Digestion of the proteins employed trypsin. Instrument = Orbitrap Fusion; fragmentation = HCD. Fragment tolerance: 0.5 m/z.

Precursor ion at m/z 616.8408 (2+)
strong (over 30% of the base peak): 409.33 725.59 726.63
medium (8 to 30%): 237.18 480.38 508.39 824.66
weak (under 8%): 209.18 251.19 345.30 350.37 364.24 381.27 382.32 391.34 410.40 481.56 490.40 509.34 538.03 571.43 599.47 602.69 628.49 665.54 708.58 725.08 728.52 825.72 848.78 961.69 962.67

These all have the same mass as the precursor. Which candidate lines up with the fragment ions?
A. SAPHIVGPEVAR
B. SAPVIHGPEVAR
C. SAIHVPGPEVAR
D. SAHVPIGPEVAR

Option C, SAIHVPGPEVAR. Matches among the b and y ions: 5 for A, 4 for B, 10 for C and 4 for D.

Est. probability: 99%
Peaks accounted for: 345.30 y3, 571.43 y5, 628.49 y6, 725.59 y7, 824.66 y8, 961.69 y9, 409.33 b4, 508.39 b5, 708.58 y7-NH3, 391.34 b4-H2O, 490.40 b5-H2O, 381.27 a4, 480.38 a5, 410.40 b4 isotope, 509.34 b5 isotope, 726.63 y7 isotope, 825.72 y8 isotope, 962.67 y9 isotope